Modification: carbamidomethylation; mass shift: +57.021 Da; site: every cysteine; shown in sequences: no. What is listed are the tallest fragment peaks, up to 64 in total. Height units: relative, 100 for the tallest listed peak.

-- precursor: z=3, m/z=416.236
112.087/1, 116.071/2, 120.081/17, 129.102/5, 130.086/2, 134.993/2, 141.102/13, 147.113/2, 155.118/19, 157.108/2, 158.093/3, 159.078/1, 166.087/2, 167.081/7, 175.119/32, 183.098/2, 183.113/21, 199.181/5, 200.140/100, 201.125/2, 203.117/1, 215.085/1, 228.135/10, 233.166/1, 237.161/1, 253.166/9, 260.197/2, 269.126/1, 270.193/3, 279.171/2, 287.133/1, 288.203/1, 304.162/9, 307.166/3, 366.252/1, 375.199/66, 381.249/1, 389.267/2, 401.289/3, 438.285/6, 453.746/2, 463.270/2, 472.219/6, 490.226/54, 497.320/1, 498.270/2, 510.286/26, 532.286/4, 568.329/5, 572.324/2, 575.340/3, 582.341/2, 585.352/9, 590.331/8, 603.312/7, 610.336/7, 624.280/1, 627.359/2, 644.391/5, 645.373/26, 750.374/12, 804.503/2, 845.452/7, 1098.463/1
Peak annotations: 175.119 is y1 +R; 304.162 is y2 +E; 375.199 is y3 +A; 490.226 is y4 +D; 603.312 is y5 +L; 750.374 is y6 +F; 453.746 is y7²⁺ +R; 510.286 is y8²⁺ +L; 228.135 is b2 +NI; 497.320 is b4 +LR; 644.391 is b5 +F; 157.108 is y1-H2O; 158.093 is y1-NH3; 287.133 is y2-NH3; 472.219 is y4-H2O; 627.359 is b5-NH3; 463.270 is b8-H2O²⁺; 200.140 is a2; 270.193 is LR internal; 532.286 is RFLD internal; 112.087 is imm(R-NH3); 120.081 is imm(F)
Sequence: NILRFLDAER - 0.99
PTMs: none
Chemical formula: C55H91N17O16
Theoretical neutral mass: 1245.6830 Da
Source protein: CMP-N-acetylneuraminate-poly-alpha-2,8-sialyltransferase (ST8SIA4, Q92187)
Location: 84-93
Protein's organism: Homo sapiens
Observed mass: 1245.686 Da
Stretches of unproven order: N1-I2

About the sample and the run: Species sampled: Homo sapiens. Proteolysis was carried out with trypsin. Ions fragmented via HCD.